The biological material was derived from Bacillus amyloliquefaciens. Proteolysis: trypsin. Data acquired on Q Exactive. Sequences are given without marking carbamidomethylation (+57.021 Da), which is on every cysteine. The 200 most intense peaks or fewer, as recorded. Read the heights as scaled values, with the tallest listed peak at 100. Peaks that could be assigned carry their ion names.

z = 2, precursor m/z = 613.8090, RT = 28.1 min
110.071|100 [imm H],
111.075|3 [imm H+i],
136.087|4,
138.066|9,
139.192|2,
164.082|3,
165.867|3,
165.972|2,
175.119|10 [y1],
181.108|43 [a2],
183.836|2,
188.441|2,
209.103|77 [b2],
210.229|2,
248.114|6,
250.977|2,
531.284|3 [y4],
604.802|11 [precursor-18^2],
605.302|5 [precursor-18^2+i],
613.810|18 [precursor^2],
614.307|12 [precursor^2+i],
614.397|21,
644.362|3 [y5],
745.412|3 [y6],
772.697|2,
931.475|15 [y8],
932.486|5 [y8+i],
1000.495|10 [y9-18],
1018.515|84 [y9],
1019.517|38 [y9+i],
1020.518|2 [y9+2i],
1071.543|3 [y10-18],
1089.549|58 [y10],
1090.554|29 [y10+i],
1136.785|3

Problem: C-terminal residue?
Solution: That is arginine (R).

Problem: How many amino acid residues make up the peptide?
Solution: 11 amino acid residues.

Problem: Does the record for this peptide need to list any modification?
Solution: None to report.

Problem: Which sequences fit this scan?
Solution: HASGETLLNER
Confidence: confident
Alternative assignments: none close

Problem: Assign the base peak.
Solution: m/z 110.071: imm H, the immonium ion of histidine.

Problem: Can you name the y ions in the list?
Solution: y1, y4, y5, y6, y8, y9 and y10.